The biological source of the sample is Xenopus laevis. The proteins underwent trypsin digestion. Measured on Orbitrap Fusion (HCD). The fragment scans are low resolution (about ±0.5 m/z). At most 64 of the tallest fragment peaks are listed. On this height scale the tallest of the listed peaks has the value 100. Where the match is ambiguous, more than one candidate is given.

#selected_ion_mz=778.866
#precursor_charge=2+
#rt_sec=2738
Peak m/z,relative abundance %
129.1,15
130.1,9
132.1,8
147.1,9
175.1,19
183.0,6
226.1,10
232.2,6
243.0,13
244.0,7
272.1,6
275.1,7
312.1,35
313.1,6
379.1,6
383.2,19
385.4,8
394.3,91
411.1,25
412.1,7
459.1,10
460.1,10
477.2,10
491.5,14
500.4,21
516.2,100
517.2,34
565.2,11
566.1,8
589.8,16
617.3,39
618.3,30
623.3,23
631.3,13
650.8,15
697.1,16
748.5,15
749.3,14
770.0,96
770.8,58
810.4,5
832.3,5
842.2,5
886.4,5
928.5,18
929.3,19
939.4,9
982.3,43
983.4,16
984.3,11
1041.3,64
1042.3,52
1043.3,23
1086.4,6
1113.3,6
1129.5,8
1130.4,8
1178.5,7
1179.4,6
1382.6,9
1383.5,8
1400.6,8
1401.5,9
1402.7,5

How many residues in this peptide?
Number of residues: 13.

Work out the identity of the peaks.
175.1 y1 +R, 232.2 y2 +G, 379.1 y3 +F, 516.2 y4 +H, 631.3 y5 +D, 394.3 y6++ +R, 500.4 y8++ +PD, 623.3 y10++ +VF, 183.0 b2 +[Gln->pyro-Glu]-QA, 312.1 b3 +E, 411.1 b4 +V, 1041.3 b9, 1178.5 b10 +H, 589.8 b10++, 1382.6 b12 +FG, 385.4 y6-H2O++, 1129.5 y9-NH3, 383.2 a4, 770.0 p-H2O++, 412.1 b4 13C, 517.2 y4 13C, 1042.3 b9 13C, 1179.4 b10 13C, 1383.5 b12 13C

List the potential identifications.
#1 [Gln->pyro-Glu]-QAEVFPDRDHFGR - 0.99

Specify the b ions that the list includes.
b2, b3, b4, b9, b10 and b12.

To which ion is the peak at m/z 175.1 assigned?
m/z 175.1 corresponds to y1, i.e. the last residue (R), charge 1+.

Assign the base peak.
The signal at m/z 516.2 is annotated y4: the last 4 residues (HFGR), charge 1+.

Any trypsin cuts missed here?
Yes, 1: after R8.